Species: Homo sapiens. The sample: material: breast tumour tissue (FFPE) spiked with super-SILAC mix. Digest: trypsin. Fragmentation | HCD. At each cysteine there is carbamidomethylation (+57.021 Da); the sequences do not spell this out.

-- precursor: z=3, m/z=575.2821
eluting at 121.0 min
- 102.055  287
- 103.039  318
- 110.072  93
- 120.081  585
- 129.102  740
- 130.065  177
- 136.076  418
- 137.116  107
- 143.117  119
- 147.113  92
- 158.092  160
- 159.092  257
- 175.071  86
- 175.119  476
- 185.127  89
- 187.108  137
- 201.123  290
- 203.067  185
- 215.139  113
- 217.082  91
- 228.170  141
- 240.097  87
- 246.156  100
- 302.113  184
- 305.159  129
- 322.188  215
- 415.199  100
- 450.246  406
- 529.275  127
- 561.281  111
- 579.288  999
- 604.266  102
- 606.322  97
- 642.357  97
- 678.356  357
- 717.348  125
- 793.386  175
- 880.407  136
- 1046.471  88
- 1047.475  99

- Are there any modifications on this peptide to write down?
  Yes. The peptide carries the following: deamidation on Q11.

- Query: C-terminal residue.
  Residue: arginine (R).

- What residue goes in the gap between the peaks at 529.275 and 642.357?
  gap=113.082; residue=leucine or isoleucine (L/I); residue mass=113.084

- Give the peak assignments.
  y4	579.288
F immonium	120.081
y1	175.119
y3	450.246
y5	678.356
int. IS	201.123
W immonium	159.092
y2	322.188
int. SD	203.067
int. WD	302.113
y6	793.386
y1-NH3	158.092
b2	228.170
y7	880.407
y2-NH3	305.159
b4	529.275
y4-H2O	561.281
int. WDI	415.199
b9 iso1	1047.475
b5	642.357
b9	1046.471
int. SD-CO	175.071

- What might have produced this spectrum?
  {"VKWDISDSDVQ[Deamidated]QFR": "95%", "VKWDISDSDVQQ[Deamidated]FR": "5%"}
Localization is not certain.

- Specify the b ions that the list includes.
  b2, b4, b5 and b9.

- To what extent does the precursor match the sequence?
  With a calculated m/z of 575.2810, the error comes to +1.8 ppm.

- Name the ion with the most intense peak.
  Ion y4 is the peak at m/z 579.288: the last 4 residues (QQFR), charge 1+.